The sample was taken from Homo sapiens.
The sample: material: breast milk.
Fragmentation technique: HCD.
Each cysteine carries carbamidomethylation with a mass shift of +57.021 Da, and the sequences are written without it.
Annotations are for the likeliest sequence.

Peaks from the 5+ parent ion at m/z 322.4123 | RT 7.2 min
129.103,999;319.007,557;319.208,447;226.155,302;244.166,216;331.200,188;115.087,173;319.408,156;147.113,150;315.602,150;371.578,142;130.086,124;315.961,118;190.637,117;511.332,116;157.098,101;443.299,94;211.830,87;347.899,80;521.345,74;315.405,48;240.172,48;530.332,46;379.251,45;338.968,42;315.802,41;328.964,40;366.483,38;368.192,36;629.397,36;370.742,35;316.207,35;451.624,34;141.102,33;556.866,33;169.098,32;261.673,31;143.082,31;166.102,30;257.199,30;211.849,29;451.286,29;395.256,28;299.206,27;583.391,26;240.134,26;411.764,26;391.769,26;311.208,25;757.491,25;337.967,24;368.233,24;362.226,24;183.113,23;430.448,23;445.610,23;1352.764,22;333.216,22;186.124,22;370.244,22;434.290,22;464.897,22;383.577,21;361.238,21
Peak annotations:
147.113	y(1)+
244.166	y(2)+
331.200	y(3)+
166.102	y(3)++
530.332	y(5)+
629.397	y(6)+
757.491	y(7)+
379.251	y(7)++
443.299	y(8)++
521.345	y(10)++
347.899	y(10)+++
556.866	y(11)++
371.578	y(11)+++
395.256	y(12)+++
451.286	y(14)+++
257.199	b(2)+
129.103	b(2)++
362.226	b(8)++
130.086	y(1)-NH3+
226.155	y(2)-H2O+
157.098	y(3)-H2O++
370.244	y(7)-H2O++
370.742	y(7)-NH3++
434.290	y(8)-H2O++
240.172	b(2)-NH3+
319.007	precursor-NH3^5
115.087	internal AA-CO
141.102	internal PA-CO
143.082	internal AA
169.098	internal PA
240.134	internal PAA
299.206	internal KVA
368.192	internal PAAAG
368.233	internal KPAA
319.208	precursor-NH3^5 M+1
319.408	precursor-NH3^5 M+2
451.624	y(14)+++ M+1
Possible peptides:
1. KKPAAAGVKKVAKSPK, probability 0.99
Mods: none; Elemental formula: C73H134N22O18; Calculated monoisotopic mass: 1607.0246 Da; Explained intensity: 79%; Cleavages seen: 11 of 15; Protein: Histone H1.5 (H1-5, P16401); Location: 160-175; Neutral mass: 1607.025 Da; Residues whose order the peaks leave open: P3-A4, G7-V8, A12-K13